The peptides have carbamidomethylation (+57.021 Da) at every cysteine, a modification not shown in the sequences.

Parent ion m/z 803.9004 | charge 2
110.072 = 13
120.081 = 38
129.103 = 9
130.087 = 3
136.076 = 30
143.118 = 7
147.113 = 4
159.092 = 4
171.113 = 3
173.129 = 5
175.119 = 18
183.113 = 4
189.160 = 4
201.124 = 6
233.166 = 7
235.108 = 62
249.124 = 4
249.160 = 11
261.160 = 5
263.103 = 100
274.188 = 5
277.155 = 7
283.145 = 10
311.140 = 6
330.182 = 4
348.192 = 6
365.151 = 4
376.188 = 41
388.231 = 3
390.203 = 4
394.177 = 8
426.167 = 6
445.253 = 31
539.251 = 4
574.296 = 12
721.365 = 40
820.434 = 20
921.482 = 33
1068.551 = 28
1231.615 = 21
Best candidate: DFIYFTVFEGNVR
ID confidence: 99%
Next best: nothing close
Modifications: none | Formula: C77H107N17O21 | Precursor error: +2.2 ppm | Matched intensity: 89% | Bonds covered: 11 of 12 | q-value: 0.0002 | Measured neutral mass: 1605.786 Da
Ion assignments: b2+ (263.10); a2+ (235.11); b3+ (376.19); y6+ (721.37); imm(F) (120.08); y8+ (921.48); y4+ (445.25); imm(Y) (136.08); y9+ (1068.55); y10+ (1231.62); y7+ (820.43); y1+ (175.12); y5+ (574.30); int IY-CO (249.16); int YF-CO (283.15); int FI-CO (233.17); int IY (277.16); a3+ (348.19); int YF (311.14); int TV (201.12); y2+ (274.19); int FI (261.16); int TV-CO (173.13); int FT (249.12); b4+ (539.25); int TV-H2O (183.11); y3+ (388.23)

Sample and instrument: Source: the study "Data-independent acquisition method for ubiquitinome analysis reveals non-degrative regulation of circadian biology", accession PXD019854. The biological source of the sample is Homo sapiens. Lysis in SDC buffer, reduction/alkylation, trypsin/LysC digestion; basic reversed-phase fractionation into 96 fractions concatenated into pools; K-ε-GG antibody diGly enrichment; nanoLC (50 cm C18) on Q Exactive HF-X, DDA Top12 HCD for library. Experimental condition: strain: U2OS; material: cells; treatment: MG132 (proteasome inhibitor); dose: 10 µM; time: 4 h; medium: DMEM with 10% fetal bovine serum; extract: diGly (K-ε-GG) antibody enrichment; fraction: pool P1. The digestion used trypsin. Fragmentation type: HCD.